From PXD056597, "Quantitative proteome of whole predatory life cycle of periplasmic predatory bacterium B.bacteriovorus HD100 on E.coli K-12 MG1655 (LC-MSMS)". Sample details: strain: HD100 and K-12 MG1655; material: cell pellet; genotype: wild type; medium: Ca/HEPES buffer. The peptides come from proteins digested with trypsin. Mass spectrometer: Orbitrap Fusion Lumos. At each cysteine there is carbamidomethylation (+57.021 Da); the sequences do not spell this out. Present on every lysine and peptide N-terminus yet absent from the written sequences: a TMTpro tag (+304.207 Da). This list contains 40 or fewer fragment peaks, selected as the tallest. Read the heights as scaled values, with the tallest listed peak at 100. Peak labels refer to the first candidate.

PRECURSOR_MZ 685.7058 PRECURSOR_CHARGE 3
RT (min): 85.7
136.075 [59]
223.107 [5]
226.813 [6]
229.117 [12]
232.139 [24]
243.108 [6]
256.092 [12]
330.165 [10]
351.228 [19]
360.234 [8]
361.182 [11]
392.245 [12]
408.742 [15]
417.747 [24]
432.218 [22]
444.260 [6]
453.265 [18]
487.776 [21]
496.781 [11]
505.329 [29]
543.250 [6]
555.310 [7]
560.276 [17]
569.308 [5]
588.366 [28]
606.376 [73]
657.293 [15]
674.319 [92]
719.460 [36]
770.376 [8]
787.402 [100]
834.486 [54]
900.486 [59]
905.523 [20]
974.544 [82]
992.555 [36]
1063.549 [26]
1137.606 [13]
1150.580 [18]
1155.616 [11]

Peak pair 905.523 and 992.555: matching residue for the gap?
The gap amounts to 87.032; the matching residue is serine (S) at residue mass 87.032.

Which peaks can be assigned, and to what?
| m/z | ion |
|---|---|
| 787.402 | y7 |
| 674.319 | y6 |
| 974.544 | b7-H2O |
| 606.376 | b3 |
| 900.486 | y8 |
| 136.075 | Y immonium |
| 834.486 | b5 |
| 719.460 | b4 |
| 992.555 | b7 |
| 505.329 | b2 |
| 588.366 | b3-H2O |
| 1063.549 | y9 |
| 232.139 | y2 |
| 432.218 | y4 |
| 905.523 | b6 |
| 1150.580 | y10 |
| 560.276 | y5 |
| 657.293 | y6-NH3 |
| 1137.606 | b8-H2O |
| 392.245 | b1 |
| 229.117 | internal LD |
| 1155.616 | b8 |
| 361.182 | y3 |
| 330.165 | internal TLD |
| 770.376 | y7-NH3 |
| 243.108 | internal NQ |
| 543.250 | y5-NH3 |

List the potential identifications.
SLTLDASYLINQAEGR
Confidence in the match: almost certain, 99%